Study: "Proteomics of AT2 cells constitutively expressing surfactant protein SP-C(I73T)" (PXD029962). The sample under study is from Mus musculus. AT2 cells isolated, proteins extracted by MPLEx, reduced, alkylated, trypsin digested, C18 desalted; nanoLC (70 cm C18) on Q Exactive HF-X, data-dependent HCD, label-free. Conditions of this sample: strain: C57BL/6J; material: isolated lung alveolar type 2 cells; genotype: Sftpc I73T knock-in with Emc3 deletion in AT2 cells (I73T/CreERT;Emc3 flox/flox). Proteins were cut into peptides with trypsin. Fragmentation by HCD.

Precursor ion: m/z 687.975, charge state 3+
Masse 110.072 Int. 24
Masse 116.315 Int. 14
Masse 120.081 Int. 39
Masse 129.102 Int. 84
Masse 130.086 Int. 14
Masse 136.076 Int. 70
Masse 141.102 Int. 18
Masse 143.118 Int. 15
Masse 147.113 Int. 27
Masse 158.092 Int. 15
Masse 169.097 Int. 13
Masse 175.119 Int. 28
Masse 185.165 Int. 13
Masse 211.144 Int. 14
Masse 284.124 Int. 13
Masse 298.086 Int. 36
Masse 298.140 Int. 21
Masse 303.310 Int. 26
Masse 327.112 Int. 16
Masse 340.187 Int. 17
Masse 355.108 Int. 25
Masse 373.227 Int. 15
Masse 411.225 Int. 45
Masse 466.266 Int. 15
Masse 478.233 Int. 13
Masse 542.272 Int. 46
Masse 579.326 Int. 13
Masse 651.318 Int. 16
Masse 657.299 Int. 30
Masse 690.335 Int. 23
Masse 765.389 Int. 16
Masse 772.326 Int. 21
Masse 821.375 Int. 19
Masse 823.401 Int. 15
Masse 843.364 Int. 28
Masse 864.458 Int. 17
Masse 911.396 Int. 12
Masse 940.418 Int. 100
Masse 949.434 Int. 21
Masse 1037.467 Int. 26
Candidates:
1. KMLYDMENPPADDYFGR, 0.99
PTMs: none
Molecular formula: C91H132N22O29S2
Intensity explained: 47%
Cleavages seen: 10 of 16
Protein: Lipoma-preferred partner homolog (Lpp, Q8BFW7)
Order not shown by the fragments: K1-L3, Y4-D5, M6-E7, Y14-G16
Annotated peaks: y8 940.418; Imm-Y 136.076; y4 542.272; Imm-F 120.081; y5 657.299; y1 175.119; y7 843.364; y9 1037.467; y6 772.326; internal PA-28 141.102; b5 651.318; y1-17 158.092; b3 373.227; internal PA 169.097; internal PAD 284.124; b7 911.396